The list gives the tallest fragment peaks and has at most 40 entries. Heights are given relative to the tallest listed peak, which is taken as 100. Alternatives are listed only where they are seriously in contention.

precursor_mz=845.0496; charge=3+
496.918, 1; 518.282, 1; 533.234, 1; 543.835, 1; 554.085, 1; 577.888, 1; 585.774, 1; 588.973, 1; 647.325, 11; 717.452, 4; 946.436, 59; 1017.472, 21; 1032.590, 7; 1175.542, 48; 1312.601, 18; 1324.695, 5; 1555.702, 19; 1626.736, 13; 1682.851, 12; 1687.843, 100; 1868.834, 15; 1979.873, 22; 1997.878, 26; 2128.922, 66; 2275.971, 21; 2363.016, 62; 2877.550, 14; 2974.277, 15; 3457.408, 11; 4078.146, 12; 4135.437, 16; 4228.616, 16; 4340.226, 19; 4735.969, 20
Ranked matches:
1) GISFMENQAGWHGTAPSDEELEK (confident)
Mods: none
Chemical formula: C109H161N29O39S
Mass error: +1.7 ppm
Share of listed intensity explained: 61%
Cleavages seen: 13 of 22
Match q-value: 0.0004
Protein: Transketolase, thiamine diphosphate binding subunit (tkt3, Q180V7)
Residues: 242-264
Organism: Clostridioides difficile
Order not fixed by the main ion series: G1-I2, N7-Q8, G10-W11, G13-T14, P16-D18, E20-K23
Peak annotations:
- 518.282: y(4)
- 647.325: y(5)
- 946.436: y(8)
- 1017.472: y(9)
- 1175.542: y(11)
- 1312.601: y(12)
- 1555.702: y(14)
- 1626.736: y(15)
- 1868.834: y(17)
- 1979.873: y(18)-H2O
- 1997.878: y(18)
- 2128.922: y(19)
- 2275.971: y(20)
- 2363.016: y(21)

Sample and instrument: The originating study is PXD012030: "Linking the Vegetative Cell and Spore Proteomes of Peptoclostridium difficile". The sample is from Clostridioides difficile 630. Experimental condition: strain: 630; method: 15N metabolic labelling; ZIC-HILIC fractionation; nanoLC FT-ICR MS/MS. Enzymatic digestion was performed using trypsin.